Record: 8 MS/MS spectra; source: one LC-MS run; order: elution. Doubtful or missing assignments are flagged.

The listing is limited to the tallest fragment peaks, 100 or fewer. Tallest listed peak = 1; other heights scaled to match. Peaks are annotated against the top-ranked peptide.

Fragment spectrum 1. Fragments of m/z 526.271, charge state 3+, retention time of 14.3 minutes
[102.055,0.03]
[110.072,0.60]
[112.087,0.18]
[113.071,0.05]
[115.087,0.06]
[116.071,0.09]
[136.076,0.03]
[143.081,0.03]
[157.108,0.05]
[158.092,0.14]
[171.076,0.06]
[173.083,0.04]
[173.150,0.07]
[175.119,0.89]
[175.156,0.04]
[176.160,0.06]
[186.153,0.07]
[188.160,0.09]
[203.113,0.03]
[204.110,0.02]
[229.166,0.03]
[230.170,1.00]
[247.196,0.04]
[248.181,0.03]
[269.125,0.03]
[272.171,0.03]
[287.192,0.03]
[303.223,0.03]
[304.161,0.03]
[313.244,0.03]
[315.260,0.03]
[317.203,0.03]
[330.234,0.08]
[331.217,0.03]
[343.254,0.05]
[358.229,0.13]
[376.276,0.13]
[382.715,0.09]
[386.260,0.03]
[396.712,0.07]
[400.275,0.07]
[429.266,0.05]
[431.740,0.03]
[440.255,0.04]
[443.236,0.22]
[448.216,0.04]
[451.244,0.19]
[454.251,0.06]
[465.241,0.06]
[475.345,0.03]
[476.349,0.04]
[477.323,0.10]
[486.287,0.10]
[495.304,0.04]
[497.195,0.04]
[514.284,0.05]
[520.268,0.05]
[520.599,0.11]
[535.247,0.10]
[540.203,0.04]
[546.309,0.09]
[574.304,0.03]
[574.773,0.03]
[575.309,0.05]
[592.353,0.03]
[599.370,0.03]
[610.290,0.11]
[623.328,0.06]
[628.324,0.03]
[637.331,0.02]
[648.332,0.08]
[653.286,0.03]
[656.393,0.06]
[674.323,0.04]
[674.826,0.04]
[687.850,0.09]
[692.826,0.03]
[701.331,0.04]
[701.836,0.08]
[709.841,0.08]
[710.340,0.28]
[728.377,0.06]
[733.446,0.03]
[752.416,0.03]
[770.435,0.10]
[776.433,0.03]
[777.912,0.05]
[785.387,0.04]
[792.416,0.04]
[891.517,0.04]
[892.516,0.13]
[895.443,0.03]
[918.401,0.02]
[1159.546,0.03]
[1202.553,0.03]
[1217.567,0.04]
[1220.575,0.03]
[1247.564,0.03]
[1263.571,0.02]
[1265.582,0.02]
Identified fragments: no assignments
Suggested sequence: unassigned

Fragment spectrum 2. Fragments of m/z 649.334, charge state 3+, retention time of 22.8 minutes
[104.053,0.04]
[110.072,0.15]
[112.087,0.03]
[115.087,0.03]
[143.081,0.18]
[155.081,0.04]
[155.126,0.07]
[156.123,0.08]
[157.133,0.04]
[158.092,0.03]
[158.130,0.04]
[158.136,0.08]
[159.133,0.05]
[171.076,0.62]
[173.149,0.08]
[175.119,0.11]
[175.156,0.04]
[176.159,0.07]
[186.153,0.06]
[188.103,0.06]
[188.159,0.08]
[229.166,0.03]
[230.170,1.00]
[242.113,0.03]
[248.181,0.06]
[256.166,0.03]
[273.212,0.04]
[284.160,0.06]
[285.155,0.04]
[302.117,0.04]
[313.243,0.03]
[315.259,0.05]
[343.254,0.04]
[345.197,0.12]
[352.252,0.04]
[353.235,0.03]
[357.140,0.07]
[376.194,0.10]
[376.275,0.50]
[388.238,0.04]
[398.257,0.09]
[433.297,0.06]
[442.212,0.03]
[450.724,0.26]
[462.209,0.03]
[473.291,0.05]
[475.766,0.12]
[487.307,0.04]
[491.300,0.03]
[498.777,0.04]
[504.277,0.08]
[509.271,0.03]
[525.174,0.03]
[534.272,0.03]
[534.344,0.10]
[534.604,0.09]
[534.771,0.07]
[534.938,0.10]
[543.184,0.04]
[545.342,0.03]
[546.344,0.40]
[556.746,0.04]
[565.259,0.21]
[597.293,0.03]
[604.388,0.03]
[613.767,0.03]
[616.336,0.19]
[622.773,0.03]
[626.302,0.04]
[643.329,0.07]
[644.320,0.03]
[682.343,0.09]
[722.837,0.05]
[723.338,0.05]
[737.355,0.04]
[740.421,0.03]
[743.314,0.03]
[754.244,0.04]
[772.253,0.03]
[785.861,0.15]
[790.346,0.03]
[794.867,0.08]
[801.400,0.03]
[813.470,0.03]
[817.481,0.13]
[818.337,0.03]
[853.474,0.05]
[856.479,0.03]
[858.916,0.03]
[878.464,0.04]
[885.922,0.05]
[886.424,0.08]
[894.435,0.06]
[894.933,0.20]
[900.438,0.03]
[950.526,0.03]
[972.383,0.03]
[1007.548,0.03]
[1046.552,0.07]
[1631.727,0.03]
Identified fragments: 230.17 is whole tag | 376.28 is y1+ | 565.26 is y7++ | 785.86 is b9++ | 817.48 is b3+ | 345.20 is b1+ | 534.94 is y9+++ isotope | 534.60 is y9+++ | 534.77 is b5++ | 643.33 is prec-H2O+++ | 473.29 is y2-H2O+ | 878.46 is y5+ | 556.75 is y7-NH3++ | 491.30 is y2+ | 801.40 is y9++ | 613.77 is y8-H2O++ | 604.39 is y3+ | 622.77 is y8++
Suggested sequence: [TMT6plex]-DK[TMT6plex]DNDNC[Carbamidomethyl]LDK[TMT6plex] + a sodium ion in place of a proton (+21.982 Da) (site open)
Posterior probability: 0.90
Close rivals: none found
Protein: Angiopoietin-related protein 7 (ANGPTL7, O43827)

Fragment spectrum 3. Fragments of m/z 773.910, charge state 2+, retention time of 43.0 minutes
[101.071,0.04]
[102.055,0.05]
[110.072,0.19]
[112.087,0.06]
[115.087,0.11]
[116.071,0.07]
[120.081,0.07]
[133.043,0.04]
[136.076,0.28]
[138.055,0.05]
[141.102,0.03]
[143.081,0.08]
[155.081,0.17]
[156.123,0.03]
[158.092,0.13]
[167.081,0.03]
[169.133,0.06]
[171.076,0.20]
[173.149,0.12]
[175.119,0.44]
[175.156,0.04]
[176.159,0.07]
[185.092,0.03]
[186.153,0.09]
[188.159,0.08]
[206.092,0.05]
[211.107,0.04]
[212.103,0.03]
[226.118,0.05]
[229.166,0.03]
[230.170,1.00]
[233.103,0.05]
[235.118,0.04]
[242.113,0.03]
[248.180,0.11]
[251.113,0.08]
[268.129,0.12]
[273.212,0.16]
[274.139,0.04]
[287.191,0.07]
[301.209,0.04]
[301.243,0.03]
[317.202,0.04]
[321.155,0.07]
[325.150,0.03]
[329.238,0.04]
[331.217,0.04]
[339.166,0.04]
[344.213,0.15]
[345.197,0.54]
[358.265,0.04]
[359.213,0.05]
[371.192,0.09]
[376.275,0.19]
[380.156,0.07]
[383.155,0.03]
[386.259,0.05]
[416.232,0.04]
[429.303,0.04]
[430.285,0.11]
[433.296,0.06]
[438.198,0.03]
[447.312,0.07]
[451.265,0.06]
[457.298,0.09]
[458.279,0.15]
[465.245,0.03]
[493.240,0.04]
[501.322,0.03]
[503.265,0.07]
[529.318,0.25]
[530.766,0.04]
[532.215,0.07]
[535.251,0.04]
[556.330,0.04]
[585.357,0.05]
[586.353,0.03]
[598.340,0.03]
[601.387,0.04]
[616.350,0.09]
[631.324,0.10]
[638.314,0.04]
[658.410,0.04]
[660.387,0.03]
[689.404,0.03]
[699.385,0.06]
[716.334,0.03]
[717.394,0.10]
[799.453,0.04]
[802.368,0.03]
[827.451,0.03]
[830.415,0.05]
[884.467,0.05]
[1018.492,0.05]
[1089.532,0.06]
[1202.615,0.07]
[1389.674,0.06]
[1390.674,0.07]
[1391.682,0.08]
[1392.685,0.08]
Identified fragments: 230.17 is whole tag | 345.20 is b1+ | 175.12 is y1+ | 136.08 is imm(Y) | 529.32 is b3+ | 110.07 is imm(H) | 458.28 is b2+ | 158.09 is y1-NH3+ | 430.29 is a2+ | 717.39 is b5+ | 616.35 is b4+ | 321.16 is y2-NH3+ | 1202.62 is y10+ | 380.16 is int. PH[Oxidation]E | 1089.53 is y9+ | 112.09 is imm(R-NH3) | 699.39 is b5-H2O+ | 451.27 is y3+ | 102.06 is imm(E) | 830.42 is y6+ | 1018.49 is y8+ | 493.24 is int. PH[Oxidation]EL | 317.20 is a1+ | 598.34 is b4-H2O+ | 501.32 is a3+ | 689.40 is a5+ | 716.33 is y5-NH3+
Suggested sequence: [TMT6plex]-DIASTPH[Oxidation]ELYR
Posterior probability: 0.45
Close rivals: [TMT6plex]-DIASTP[Oxidation]HELYR [0.20]; something else [0.35]

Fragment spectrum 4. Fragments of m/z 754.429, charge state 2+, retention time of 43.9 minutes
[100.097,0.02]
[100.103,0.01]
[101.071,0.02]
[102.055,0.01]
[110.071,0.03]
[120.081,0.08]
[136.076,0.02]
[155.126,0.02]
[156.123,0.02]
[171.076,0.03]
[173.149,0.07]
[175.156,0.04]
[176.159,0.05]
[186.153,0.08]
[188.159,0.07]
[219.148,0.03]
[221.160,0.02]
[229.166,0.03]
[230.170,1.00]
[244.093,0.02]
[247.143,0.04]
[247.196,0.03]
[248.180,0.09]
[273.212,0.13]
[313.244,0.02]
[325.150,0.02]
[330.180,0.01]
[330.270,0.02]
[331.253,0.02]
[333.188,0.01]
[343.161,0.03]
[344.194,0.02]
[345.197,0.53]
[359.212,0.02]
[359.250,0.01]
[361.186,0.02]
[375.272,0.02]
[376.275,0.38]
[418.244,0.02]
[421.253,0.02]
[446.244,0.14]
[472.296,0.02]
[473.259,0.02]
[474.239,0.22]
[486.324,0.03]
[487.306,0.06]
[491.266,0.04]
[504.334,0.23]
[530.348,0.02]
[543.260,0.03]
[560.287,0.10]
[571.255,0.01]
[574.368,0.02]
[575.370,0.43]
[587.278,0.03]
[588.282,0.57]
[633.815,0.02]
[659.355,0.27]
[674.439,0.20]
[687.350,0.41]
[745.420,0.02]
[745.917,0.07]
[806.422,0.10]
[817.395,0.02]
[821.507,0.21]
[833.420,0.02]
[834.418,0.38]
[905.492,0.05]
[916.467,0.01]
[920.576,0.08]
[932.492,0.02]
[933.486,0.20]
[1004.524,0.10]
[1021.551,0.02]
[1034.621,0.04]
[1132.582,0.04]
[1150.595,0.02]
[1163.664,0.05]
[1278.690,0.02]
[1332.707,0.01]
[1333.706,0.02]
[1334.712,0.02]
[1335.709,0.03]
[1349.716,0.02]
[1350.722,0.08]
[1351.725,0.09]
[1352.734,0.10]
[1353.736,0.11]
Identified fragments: 230.17 is whole tag | 588.28 is b3+ | 345.20 is b1+ | 575.37 is y3+ | 687.35 is b4+ | 834.42 is b5+ | 376.28 is y1+ | 659.36 is a4+ | 504.33 is y2+ | 474.24 is b2+ | 821.51 is y5+ | 933.49 is b6+ | 674.44 is y4+ | 446.24 is a2+ | 1004.52 is b7+ | 560.29 is a3+ | 806.42 is a5+ | 120.08 is imm(F) | 920.58 is y6+ | 745.92 is prec-NH3++ | 487.31 is y2-NH3+ | 1163.66 is y8+ | 905.49 is a6+ | 1034.62 is y7+ | 1132.58 is b8+ | 247.14 is int. VF | 219.15 is int. VF-CO | 486.32 is y2-H2O+ | 343.16 is int. Q[Deamidated]NV | 745.42 is prec-H2O++ | 101.07 is imm(Q) | 244.09 is int. Q[Deamidated]N | 361.19 is int. NVF | 817.40 is b5-NH3+ | 571.26 is b3-NH3+ | 916.47 is b6-NH3+ | 359.25 is y1-NH3+
Suggested sequence: [TMT6plex]-DQ[Deamidated]NVFVAQK[TMT6plex]
Posterior probability: 0.98
Close rivals: none found
Protein: Collagen alpha-3(VI) chain (COL6A3, P12111)

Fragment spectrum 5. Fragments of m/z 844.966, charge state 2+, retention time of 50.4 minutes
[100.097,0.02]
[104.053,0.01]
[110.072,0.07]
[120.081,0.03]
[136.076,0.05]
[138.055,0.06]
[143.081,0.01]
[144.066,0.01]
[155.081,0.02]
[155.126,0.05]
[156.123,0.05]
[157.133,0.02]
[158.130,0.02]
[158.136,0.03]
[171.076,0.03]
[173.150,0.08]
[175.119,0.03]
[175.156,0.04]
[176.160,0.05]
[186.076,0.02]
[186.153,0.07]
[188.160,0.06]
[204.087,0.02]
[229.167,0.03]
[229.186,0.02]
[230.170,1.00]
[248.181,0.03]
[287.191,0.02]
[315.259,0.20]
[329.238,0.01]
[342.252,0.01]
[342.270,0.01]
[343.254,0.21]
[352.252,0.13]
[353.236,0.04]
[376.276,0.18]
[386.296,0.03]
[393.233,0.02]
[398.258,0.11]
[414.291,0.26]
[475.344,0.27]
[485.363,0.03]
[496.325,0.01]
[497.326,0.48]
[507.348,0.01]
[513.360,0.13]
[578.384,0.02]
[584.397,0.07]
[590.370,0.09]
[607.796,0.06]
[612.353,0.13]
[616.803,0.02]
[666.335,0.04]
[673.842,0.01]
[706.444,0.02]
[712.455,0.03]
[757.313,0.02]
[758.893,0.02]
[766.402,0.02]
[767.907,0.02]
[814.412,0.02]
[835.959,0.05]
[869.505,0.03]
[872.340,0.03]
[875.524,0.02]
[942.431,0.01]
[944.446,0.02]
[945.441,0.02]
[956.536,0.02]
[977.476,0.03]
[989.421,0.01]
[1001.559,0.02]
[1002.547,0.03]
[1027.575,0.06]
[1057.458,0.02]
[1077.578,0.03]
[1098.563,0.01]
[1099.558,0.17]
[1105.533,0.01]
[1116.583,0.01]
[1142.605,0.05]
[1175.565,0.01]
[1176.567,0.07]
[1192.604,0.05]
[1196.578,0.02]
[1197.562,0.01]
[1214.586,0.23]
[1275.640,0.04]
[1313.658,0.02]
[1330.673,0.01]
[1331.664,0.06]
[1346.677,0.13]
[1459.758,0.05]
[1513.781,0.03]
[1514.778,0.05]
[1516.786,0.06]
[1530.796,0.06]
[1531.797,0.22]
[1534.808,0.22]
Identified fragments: 230.17 is whole tag | 475.34 is y2+ | 414.29 is b2+ | 1214.59 is b9+ | 343.25 is b1+ | 315.26 is a1+ | 376.28 is y1+ | 1099.56 is b8+ | 513.36 is b3+ | 1346.68 is y10+ | 590.37 is y3+ | 1176.57 is y8+ | 584.40 is b4+ | 136.08 is imm(Y) | 835.96 is prec-H2O++ | 1275.64 is y9+ | 712.46 is b5+ | 485.36 is a3+ | 386.30 is a2+ | 977.48 is y6+ | 814.41 is y5+ | 1313.66 is b10+ | 1196.58 is b9-H2O+ | 875.52 is b6+ | 1105.53 is y7+ | 673.84 is y10++ | 1197.56 is b9-NH3+
Suggested sequence: [TMT6plex]-IAVAQYSDDVK[TMT6plex] plus a sodium ion in place of a proton (+21.982 Da), site not determined
Posterior probability: 0.90
Close rivals: none found
Protein: Collagen alpha-3(VI) chain (COL6A3, P12111)

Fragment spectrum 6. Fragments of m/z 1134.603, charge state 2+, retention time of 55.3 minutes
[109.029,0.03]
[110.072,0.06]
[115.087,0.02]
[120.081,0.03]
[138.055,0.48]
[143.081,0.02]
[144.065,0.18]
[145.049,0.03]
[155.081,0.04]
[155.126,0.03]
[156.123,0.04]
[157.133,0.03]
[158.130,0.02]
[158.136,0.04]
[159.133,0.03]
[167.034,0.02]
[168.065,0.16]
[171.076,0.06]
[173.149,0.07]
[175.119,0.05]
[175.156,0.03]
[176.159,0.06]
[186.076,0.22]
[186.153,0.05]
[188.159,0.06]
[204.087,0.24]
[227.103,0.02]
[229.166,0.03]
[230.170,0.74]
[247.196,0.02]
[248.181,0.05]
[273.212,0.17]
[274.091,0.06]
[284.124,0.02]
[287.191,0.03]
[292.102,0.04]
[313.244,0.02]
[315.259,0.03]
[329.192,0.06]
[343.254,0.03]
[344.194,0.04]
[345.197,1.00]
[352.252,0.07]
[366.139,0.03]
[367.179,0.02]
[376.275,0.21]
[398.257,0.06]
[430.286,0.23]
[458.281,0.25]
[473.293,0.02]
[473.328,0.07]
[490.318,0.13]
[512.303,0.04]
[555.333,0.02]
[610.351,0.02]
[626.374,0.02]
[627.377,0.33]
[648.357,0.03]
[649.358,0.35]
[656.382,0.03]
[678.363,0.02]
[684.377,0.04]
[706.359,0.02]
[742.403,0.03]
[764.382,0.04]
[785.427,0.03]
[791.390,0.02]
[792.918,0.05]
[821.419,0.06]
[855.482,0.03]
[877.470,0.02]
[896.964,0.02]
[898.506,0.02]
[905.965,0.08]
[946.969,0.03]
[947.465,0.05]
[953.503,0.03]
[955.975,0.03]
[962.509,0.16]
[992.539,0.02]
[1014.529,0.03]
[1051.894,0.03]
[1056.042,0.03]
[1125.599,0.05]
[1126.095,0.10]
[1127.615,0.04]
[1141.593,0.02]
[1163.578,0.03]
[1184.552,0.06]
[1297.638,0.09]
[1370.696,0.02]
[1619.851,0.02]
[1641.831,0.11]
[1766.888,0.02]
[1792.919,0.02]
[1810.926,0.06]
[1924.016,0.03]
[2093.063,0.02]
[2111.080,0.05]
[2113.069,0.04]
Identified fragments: 345.20 is b1+ | 230.17 is whole tag | 627.38 is y3+ | 458.28 is b2+ | 430.29 is a2+ | 376.28 is y1+ | 962.51 is y14++ | 490.32 is y2+ | 1641.83 is b12+ | 1126.10 is prec-NH3++ | 905.97 is y13++ | 821.42 is b12++ | 110.07 is imm(H) | 1810.93 is y13+ | 1125.60 is prec-H2O++ | 947.47 is b14++ isotope | 792.92 is y11++ | 1127.62 is y7+ | 684.38 is b4+ | 764.38 is y4+ | 785.43 is b5+ | 953.50 is y14-H2O++ | 1014.53 is y6+ | 1924.02 is y14+ | 946.97 is b14++ | 656.38 is a4+ | 1370.70 is y9+ | 227.10 is int. PE | 1141.59 is b8+ | 473.29 is y2-NH3+ | 896.96 is y13-H2O++ | 877.47 is y5+ | 555.33 is b3+ | 1792.92 is y13-H2O+ | 898.51 is b6+ | 610.35 is y3-NH3+
Suggested sequence: [TMT6plex]-DLPETLNELHLDHNK[TMT6plex] plus a sodium ion in place of a proton (+21.982 Da), site not determined
Posterior probability: 0.90
Close rivals: none found
Protein: Biglycan (BGN, P21810)

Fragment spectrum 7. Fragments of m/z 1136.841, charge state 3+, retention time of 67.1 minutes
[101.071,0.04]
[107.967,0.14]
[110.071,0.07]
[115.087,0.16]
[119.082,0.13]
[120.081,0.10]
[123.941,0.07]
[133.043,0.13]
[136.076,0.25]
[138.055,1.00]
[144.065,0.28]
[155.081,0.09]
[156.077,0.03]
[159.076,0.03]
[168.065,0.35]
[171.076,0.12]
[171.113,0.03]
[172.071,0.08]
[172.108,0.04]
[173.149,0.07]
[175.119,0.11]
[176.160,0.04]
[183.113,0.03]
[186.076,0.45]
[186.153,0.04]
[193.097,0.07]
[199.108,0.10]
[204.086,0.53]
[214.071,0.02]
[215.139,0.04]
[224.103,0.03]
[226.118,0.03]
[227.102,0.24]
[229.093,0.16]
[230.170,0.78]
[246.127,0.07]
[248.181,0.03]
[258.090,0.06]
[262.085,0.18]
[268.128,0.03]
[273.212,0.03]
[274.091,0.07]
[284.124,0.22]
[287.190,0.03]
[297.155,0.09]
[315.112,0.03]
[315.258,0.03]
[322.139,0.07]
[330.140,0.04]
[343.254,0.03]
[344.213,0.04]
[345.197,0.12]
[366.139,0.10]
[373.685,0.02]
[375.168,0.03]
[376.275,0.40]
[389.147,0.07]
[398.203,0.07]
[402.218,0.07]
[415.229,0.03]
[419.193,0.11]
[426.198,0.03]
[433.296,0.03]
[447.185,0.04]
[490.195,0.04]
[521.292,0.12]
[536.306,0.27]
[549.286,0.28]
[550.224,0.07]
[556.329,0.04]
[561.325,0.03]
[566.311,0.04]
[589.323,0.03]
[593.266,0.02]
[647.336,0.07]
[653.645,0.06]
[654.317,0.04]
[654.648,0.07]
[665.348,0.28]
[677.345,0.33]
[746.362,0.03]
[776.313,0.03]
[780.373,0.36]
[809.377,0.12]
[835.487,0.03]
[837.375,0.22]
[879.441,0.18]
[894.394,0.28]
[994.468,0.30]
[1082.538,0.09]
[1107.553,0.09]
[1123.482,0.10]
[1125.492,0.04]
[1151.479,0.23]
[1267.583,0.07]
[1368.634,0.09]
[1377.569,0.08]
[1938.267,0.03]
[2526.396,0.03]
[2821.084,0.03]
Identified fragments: 230.17 is whole tag | 376.28 is y1+ | 780.37 is y4+ | 677.35 is b4+ | 994.47 is y6+ | 665.35 is y3+ | 549.29 is b3+ | 894.39 is b6+ | 536.31 is y2+ | 136.08 is imm(Y) | 1151.48 is b8+ | 284.12 is int. PEG | 837.38 is b5+ | 879.44 is y5+ | 229.09 is int. GNG | 133.04 is imm(C(cam)) | 809.38 is a5+ | 521.29 is a3+ | 345.20 is b1+ | 120.08 is imm(F) | 1123.48 is a8+ | 1107.55 is y7+ | 1368.63 is y9+ | 1377.57 is b10+ | 1267.58 is y8+ | 402.22 is b2+ | 389.15 is int. C[Carbamidomethyl]ID | 647.34 is y3-H2O+ | 322.14 is int. GYT | 101.07 is imm(Q) | 330.14 is int. TGNG | 447.19 is int. PEGY | 490.20 is int. TC[Carbamidomethyl]ID | 375.17 is int. ITC[Carbamidomethyl] | 315.11 is int. C[Carbamidomethyl]GP
Suggested sequence: [TMT6plex]-DGFQC[Carbamidomethyl]GPC[Carbamidomethyl]PEGYTGNGITC[Carbamidomethyl]IDVDEC[Carbamidomethyl]K[TMT6plex] selected as M+1
Posterior probability: 0.90
Close rivals: [TMT6plex]-DGFQC[Carbamidomethyl]GPC[Carbamidomethyl]PEGYTGN[Deamidated]GITC[Carbamidomethyl]IDVDEC[Carbamidomethyl]K[TMT6plex] [0.05]
Protein: Thrombospondin-4 (THBS4, P35443)

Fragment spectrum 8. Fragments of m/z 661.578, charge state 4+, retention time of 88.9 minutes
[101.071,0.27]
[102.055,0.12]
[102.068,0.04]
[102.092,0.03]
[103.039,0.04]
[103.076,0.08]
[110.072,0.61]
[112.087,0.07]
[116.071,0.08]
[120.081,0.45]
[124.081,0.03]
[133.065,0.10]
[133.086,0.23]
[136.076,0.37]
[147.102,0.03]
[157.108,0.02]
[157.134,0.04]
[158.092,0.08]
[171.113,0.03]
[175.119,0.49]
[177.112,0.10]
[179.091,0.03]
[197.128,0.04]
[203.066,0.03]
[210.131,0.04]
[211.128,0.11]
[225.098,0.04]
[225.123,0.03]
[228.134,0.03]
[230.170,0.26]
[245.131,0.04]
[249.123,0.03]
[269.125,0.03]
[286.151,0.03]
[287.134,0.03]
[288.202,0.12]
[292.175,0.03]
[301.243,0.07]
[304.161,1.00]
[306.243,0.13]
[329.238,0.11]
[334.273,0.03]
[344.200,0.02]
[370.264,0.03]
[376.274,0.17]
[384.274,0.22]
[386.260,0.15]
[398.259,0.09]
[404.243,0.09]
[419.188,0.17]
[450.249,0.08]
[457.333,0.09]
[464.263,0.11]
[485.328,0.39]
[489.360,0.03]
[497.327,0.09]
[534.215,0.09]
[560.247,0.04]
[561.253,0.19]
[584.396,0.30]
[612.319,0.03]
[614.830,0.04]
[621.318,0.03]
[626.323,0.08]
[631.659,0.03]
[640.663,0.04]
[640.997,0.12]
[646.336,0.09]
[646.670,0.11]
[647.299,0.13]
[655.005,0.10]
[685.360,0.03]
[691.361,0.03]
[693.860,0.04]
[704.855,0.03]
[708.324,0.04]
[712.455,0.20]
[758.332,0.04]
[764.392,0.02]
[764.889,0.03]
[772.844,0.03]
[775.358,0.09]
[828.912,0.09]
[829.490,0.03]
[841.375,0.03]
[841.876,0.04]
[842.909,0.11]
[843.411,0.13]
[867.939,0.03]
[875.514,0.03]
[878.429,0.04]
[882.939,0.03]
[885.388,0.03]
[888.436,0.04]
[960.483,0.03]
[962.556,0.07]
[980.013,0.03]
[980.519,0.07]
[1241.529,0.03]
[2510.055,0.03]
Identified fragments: 304.16 is y2+ | 110.07 is imm(H) | 175.12 is y1+ | 120.08 is imm(F) | 485.33 is b3+ | 136.08 is imm(Y) | 584.40 is b4+ | 101.07 is imm(Q) | 230.17 is whole tag | 712.46 is b5+ | 561.25 is y14+++ | 419.19 is y3+ | 386.26 is b2+ | 843.41 is b13++ isotope | 647.30 is y5+ | 102.06 is imm(E) | 329.24 is b1+ | 842.91 is b13++ | 534.22 is y4+ | 775.36 is y6+ | 457.33 is a3+ | 158.09 is y1-NH3+ | 112.09 is imm(R-NH3) | 301.24 is a1+ | 962.56 is b7+ | 614.83 is b9++ | 878.43 is b14++ | 708.32 is y12++ | 758.33 is y6-NH3+ | 888.44 is y7+ | 693.86 is b11++ | 841.88 is y14++ isotope | 225.10 is int. SH | 287.13 is y2-NH3+ | 875.51 is b6+ | 228.13 is int. VQ | 286.15 is y2-H2O+ | 772.84 is y13++ | 841.38 is y14++ | 249.12 is int. TF | 157.11 is y1-H2O+
Suggested sequence: [TMT6plex]-VGVVQYSHEGTFEAIQLDDER + a sodium ion in place of a proton (+21.982 Da) (site open)
Posterior probability: 0.90
Close rivals: none found
Protein: Collagen alpha-2(VI) chain (COL6A2, P12110)

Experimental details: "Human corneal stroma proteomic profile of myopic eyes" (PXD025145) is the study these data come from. Biological source: Homo sapiens. The sample: run type: fraction series; material: corneal stroma tissue (surgical lenticule); clinical group: myopia; tmt channels: low myopia (3 pools) and high myopia (3 pools); fraction: fraction 5. Proteins were proteolysed with trypsin. Fragmentation by HCD; spectra measured on Q Exactive.